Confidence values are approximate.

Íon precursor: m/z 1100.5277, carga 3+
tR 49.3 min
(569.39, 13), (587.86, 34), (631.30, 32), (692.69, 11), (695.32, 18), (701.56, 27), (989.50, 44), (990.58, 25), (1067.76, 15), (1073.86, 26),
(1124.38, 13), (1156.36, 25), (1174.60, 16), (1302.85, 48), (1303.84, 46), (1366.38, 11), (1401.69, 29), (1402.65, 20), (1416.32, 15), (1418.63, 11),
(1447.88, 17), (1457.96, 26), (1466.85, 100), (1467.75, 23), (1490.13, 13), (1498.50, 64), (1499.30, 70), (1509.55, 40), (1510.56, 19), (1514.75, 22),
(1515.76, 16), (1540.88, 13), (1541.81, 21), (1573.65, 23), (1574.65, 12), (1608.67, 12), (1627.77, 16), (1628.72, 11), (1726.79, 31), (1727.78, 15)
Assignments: {"y5": 695.32, "y8": 1402.65, "y10": 1573.65, "y17²⁺": 1156.36, "y20²⁺": 1366.38, "y21²⁺": 1447.88, "b2": 569.39, "b5": 989.50, "b7": 1174.60, "b7²⁺": 587.86, "b9": 1401.69, "b10": 1514.75, "b11": 1627.77, "b12": 1726.79, "b20²⁺": 1498.50, "b17²⁺ or b8": 1302.85, "b5 isotope": 990.58, "b10 isotope": 1515.76, "y10 isotope": 1574.65, "b11 isotope": 1628.72, "b12 isotope": 1727.78}
Call: (+304.21)-TYSW(+31.99)DNAQVLLVGNK(+304.21)C(+57.02)DM(+15.99)EDER
Match confidence: 85%
Lower-ranked matches: nothing close
Modified residues: an iTRAQ 8-plex tag on the N-terminus, dioxidation on W4, an iTRAQ 8-plex tag on K15, carbamidomethylation on C16 and oxidation on M18
Mass error: -2.5 ppm
Backbone bonds with an ion: 11 of 21
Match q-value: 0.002
Observed mass: 3298.561 Da

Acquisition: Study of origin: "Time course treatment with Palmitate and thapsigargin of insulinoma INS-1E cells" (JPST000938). The sample under study is from Rattus rattus. Conditions of this sample: material: INS-1E insulinoma cells; strain: INS-1E. Proteolysis was carried out with trypsin. MS2 spectra: CID, acquired on LTQ Orbitrap Velos. Expect fragment mass errors of up to 0.5 m/z.